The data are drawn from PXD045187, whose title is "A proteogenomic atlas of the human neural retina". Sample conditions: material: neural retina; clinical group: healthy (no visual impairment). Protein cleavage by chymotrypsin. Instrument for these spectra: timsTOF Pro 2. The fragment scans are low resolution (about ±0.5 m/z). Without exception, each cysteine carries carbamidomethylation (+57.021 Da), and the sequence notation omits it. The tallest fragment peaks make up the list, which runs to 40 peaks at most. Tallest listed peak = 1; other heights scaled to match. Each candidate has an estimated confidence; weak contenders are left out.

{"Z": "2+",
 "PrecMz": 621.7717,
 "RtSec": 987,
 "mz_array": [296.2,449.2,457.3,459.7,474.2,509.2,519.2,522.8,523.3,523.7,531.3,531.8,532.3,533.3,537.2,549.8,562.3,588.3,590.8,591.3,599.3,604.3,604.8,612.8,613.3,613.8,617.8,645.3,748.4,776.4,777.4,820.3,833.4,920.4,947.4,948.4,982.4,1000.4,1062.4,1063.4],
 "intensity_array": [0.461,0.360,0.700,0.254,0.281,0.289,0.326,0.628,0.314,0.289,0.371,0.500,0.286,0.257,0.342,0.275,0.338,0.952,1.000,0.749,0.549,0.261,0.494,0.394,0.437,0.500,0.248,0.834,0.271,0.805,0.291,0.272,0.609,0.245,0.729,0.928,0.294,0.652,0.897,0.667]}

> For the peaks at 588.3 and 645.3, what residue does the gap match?
Subtraction gives 57.0, which matches the residue mass of glycine (G) (57.0).

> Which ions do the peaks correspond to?
296.2	y2
449.2	y4-H2O
457.3	b5
474.2	b10^2
531.3	b11^2
549.8	y10^2
588.3	b6
612.8	p-H2O^2
645.3	b7
748.4	a8
776.4	b8
777.4	b8+i
833.4	b9
947.4	b10
982.4	y9-NH3

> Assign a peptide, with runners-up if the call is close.
GSVGRMGMGNNY (99%)

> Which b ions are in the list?
b5, b6, b7, b8, b9, b10 and b11.

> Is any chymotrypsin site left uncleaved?
No missed cleavages.

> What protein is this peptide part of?
Heterogeneous nuclear ribonucleoprotein H3 (HNRNPH3, P31942), residues 297 to 308.